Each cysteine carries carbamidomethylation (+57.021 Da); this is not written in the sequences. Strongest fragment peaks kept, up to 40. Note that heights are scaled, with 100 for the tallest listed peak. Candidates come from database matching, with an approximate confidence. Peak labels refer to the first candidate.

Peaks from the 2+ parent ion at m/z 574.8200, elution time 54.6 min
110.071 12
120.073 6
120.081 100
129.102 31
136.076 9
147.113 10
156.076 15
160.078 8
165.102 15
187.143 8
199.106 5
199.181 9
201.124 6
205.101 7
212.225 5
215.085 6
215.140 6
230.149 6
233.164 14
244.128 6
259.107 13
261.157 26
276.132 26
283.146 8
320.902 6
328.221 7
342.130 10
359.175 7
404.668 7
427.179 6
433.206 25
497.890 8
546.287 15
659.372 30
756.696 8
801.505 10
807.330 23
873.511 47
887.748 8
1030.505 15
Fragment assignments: 120.081 -> imm(F); 129.102 -> y1-H2O; 147.113 -> y1; 187.143 -> int TI-CO; 215.140 -> int TI; 244.128 -> y2-NH3; 259.107 -> b2-NH3; 261.157 -> y2; 276.132 -> b2; 328.221 -> int TII; 359.175 -> b3-H2O; 433.206 -> y4; 546.287 -> y5; 659.372 -> y6; 873.511 -> y8
Putative peptide: FQTIIIGDNK
Probability correct: 0.99
Close rivals: none in contention
Modified residues: none | Molecular formula: C52H85N13O16 | Monoisotopic mass: 1147.6237 Da | Precursor error: +1.5 ppm | Bond coverage: 6 of 9 | Species: Homo sapiens | Residues whose order the peaks leave open: F1-Q2, T3-I4, G7-D8

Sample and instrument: Source organism: Homo sapiens. Fragmentation used: HCD.